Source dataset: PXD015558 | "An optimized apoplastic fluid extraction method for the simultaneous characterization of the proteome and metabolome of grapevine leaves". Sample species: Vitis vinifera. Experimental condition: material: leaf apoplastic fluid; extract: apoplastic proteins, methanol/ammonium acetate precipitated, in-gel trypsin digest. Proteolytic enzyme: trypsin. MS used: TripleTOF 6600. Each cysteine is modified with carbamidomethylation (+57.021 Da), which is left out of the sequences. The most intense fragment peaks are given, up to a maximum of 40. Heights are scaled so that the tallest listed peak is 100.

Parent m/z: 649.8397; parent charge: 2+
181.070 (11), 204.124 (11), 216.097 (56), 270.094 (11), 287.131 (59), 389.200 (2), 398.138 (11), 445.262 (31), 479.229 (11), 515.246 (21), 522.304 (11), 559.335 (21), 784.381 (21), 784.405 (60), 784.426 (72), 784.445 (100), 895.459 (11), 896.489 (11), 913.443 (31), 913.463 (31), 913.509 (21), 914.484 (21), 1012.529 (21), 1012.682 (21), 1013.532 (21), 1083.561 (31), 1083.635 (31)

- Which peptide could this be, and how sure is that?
  * SQAVEPQNAGLGK	secure

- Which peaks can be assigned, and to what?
  204.124 → y2
216.097 → b2
287.131 → b3
445.262 → y5
515.246 → b5
784.426 → y8
895.459 → y9-H2O
913.463 → y9
1012.529 → y10
1013.532 → y10 13C
1083.561 → y11

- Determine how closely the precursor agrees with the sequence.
  The mass error is +1.7 ppm, as the calculated m/z is 649.8386.

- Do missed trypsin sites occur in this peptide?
  The peptide contains none.

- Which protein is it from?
  Gnk2-homologous domain-containing protein (VITISV_020515, A5AID0), residues 167 to 179; it is shared, with other genes numbering 4.

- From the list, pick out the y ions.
  y2, y5, y8, y9, y10 and y11.